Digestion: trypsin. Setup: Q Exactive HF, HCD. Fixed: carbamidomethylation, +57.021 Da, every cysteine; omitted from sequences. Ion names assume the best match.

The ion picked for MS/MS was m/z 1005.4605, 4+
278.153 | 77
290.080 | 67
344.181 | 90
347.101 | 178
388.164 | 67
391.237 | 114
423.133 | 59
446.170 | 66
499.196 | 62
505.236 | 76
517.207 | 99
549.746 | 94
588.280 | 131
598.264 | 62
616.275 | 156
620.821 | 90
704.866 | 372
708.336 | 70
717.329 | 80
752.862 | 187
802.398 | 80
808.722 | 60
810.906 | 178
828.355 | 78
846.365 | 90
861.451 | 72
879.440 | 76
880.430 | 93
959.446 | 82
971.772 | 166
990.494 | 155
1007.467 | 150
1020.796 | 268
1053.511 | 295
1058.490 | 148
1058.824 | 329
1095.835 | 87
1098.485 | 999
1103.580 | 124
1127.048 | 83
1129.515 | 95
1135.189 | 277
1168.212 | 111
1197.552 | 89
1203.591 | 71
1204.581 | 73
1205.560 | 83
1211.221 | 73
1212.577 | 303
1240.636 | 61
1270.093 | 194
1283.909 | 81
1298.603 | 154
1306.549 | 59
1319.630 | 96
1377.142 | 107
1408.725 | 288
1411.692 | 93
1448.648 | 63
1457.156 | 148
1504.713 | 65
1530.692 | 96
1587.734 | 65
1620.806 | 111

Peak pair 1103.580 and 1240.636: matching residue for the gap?
The match is histidine (H): gap 137.056, residue mass 137.059.

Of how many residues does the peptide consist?
Residue count: 35.

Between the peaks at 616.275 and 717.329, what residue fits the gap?
gap=101.054; residue=threonine (T); residue mass=101.048

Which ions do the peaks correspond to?
y2 +MK at 278.153, y3 +L at 391.237, y7 at 861.451, y8 +E at 990.494, y9 +I at 1103.580, y10 +H at 1240.636, y10++ at 620.821, y12 +PA at 1408.725, y12++ at 704.866, y14 +PD at 1620.806, y14++ at 810.906, y15++ +H at 879.440, y18++ +PNH at 1053.511, y19++ +F at 1127.048, y21++ +GN at 1212.577, y21+++ at 808.722, y22++ +D at 1270.093, y23++ +V at 1319.630, y24++ +D at 1377.142, y25++ +C at 1457.156, y25+++ at 971.772, y26++ +F at 1530.692, y26+++ at 1020.796, y27+++ +L at 1058.490, y29+++ +TE at 1135.189, y30+++ +V at 1168.212, y31+++ +E at 1211.221, b4 at 388.164, b5 +E at 517.207, b6 +V at 616.275, b7 +T at 717.329, b8 +E at 846.365, b9 +L at 959.446, y14-NH3++ at 802.398, y25-NH3++ at 1448.648, b5-H2O at 499.196, b6-H2O at 598.264, b8-H2O at 828.355, a6 at 588.280, CE internal at 290.080, TEL internal at 344.181, GCE internal at 347.101, FCD internal at 423.133, GCEV internal at 446.170, y27+++ iso1 at 1058.824

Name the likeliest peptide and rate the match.
  GLGCEVTELFCDVDGNFPNHHPDPAHIENLQDLMK (99%)

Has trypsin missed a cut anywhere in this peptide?
Zero missed sites.